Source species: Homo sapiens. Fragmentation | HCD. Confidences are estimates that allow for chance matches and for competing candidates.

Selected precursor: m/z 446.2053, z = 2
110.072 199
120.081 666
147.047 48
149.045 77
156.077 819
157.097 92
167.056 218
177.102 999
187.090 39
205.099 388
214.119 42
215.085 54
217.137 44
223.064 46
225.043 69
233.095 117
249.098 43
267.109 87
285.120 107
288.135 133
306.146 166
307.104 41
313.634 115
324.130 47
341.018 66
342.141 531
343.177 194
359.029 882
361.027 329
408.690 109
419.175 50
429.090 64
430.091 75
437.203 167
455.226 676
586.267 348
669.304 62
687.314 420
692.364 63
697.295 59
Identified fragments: 156.077 y1 | 285.120 y2 | 342.141 y3 | 455.226 y4 | 586.267 y5 | 687.314 y6 | 205.099 b2 | 306.146 b3 | 267.109 y2-H2O | 324.130 y3-H2O | 669.304 y6-H2O | 408.690 y7-H2O++ | 187.090 b2-H2O | 288.135 b3-H2O | 419.175 b4-H2O | 177.102 a2 | 437.203 prec-H2O++ | 215.085 internal TM-H2O | 233.095 internal TM | 110.072 imm(H) | 120.081 imm(F)
Rank 1: GFTMIGEH
Confidence: 99%
Modified residues: none
Elemental formula: C39H58N10O12S
Intensity explained: 71%
Protein match: Complement decay-accelerating factor (CD55, P08174)